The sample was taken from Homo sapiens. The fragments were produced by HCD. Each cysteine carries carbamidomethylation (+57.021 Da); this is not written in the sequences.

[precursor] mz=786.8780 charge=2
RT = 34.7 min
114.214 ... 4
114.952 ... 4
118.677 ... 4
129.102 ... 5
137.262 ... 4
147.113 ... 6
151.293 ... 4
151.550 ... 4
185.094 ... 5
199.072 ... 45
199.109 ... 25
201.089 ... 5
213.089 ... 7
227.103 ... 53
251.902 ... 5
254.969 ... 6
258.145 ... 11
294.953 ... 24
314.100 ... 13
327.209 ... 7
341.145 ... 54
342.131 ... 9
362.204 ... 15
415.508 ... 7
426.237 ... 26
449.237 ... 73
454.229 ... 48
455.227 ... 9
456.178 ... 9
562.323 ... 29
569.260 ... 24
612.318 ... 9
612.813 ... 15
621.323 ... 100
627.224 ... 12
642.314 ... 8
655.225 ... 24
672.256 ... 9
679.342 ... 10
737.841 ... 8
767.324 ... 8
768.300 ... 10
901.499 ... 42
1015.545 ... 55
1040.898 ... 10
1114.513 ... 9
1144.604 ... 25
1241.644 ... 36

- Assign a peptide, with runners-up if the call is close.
  - DTDPENLPEISSQK (confident, 99%)

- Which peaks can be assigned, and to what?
  y1-H2O 129.102, y1 147.113, DP-CO internal 185.094, b2-H2O 199.072, PE-CO internal 199.109, DP internal 213.089, PE internal 227.103, y2-NH3 258.145, b3-H2O 314.100, PEN internal 341.145, DPE internal 342.131, y3 362.204, y4 449.237, PENL internal 454.229, DPEN internal 456.178, y5 562.323, y11-H2O²⁺ 612.318, y11-NH3²⁺ 612.813, y11²⁺ 621.323, PEISSQ internal 642.314, b6-NH3 655.225, b6 672.256, b7-H2O 767.324, b7-NH3 768.300, y8 901.499, y9 1015.545, y10 1144.604, y11 1241.644

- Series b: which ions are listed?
  b6.

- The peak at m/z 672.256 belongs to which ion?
  m/z 672.256 is labelled b6, which refers to the first 6 residues (DTDPEN), charge 1+.